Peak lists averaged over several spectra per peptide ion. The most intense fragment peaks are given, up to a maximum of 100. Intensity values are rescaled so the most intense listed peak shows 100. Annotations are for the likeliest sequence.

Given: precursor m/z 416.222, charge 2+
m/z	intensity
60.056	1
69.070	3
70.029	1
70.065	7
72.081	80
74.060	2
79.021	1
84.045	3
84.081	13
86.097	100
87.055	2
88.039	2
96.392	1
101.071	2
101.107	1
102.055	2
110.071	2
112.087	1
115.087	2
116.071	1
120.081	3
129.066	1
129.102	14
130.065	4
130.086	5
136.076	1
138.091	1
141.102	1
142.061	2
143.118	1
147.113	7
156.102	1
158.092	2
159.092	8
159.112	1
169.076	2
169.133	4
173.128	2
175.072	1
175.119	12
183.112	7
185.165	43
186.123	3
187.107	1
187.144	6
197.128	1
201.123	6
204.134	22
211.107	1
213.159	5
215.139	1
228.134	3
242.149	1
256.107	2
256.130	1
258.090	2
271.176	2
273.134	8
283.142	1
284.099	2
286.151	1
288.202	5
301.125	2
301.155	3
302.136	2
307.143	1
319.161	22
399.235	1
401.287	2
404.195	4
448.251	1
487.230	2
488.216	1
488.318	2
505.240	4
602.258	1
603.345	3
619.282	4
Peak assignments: 72.081 Imm-V, 84.081 Imm-K-NH3, 86.097 Imm-L/I, 87.055 Imm-N, 101.107 Imm-K, 129.102 y1-H2O, 130.086 y1-NH3, 147.113 y1, 159.092 Imm-W, 185.165 a2, 186.123 y2-H2O, 187.107 y2-NH3, 204.134 y2, 213.159 b2, 228.134 int IN, 273.134 int NW-CO, 301.125 int NW, 301.155 y3-H2O, 302.136 y3-NH3, 319.161 y3, 487.230 y4-H2O, 488.216 y4-NH3, 505.240 y4, 602.258 y5-NH3, 619.282 y5
Interpretation: VINWN(deam)GK (secure, 99%)
Formula: C38H58N10O11 | Theoretical neutral mass: 830.4287 Da | Explained intensity: 74%

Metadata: The biological source of the sample is Escherichia coli. Fragmentation mode: HCD.